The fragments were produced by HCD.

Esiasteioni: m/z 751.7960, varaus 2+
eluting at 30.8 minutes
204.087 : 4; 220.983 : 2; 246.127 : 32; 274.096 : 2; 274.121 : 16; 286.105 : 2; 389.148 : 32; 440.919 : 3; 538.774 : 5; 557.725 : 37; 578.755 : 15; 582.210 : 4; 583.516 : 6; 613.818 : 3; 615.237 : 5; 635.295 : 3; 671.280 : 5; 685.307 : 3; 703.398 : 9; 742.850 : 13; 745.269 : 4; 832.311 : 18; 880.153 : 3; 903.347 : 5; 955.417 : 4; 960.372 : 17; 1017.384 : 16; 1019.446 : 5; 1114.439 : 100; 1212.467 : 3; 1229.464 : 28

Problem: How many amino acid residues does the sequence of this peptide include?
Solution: Length: 13 residues.

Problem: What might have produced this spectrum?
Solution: C[+57.0215]LDPGGASYSC[+57.0215]C[+57.0215]R (confidence 0.99)

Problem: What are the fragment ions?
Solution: 246.127 = a(2); 274.121 = b(2); 389.148 = b(3); 557.725 = y(10)^2; 582.210 = y(4); 615.237 = y(11)^2; 671.280 = b(7); 745.269 = y(5); 832.311 = y(6); 903.347 = y(7); 960.372 = y(8); 1017.384 = y(9); 1114.439 = y(10); 1229.464 = y(11)

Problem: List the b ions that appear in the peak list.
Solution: b2, b3 and b7.